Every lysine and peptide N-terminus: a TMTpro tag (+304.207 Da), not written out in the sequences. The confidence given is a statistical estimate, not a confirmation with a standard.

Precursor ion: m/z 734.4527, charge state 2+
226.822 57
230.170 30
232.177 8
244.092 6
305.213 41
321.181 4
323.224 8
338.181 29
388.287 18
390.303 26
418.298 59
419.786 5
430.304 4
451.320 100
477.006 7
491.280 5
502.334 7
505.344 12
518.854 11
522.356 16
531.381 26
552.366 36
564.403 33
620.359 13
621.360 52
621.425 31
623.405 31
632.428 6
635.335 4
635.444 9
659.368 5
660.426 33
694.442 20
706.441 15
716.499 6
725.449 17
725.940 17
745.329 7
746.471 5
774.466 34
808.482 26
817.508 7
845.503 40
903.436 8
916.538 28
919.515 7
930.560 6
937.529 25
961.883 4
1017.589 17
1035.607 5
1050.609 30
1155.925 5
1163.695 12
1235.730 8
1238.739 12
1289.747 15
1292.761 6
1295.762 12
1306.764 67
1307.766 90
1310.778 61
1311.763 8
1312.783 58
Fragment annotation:
451.320 y1
552.366 y2
623.405 y3
694.442 y4
808.482 y5
937.529 y6
1050.609 y7
418.298 b1
531.381 b2
660.426 b3
774.466 b4
845.503 b5
916.538 b6
1017.589 b7
919.515 y6-H2O
390.303 a1
632.428 a3
746.471 a4
817.508 a5
725.449 parent-H2O++
725.940 parent-NH3++
244.092 internal-EN
305.213 whole tag
Possible identities:
1) LLENAATK (very strong, 99%)
Modified residues: only the fixed ones
Elemental formula: C53[13C]14H116N12[15N]4O19
Bonds covered: 7 of 7
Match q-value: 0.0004
Organism: Bdellovibrio bacteriovorus
Measured neutral mass: 1466.891 Da
Order taken from the database: none

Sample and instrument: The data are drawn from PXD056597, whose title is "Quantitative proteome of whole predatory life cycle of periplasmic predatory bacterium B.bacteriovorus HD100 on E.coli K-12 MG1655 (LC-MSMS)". This sample is of Bdellovibrio bacteriovorus HD100 origin. The sample: strain: HD100 and K-12 MG1655; material: cell pellet; genotype: wild type; medium: Ca/HEPES buffer. Digestion was done with trypsin. Spectra from Orbitrap Fusion Lumos.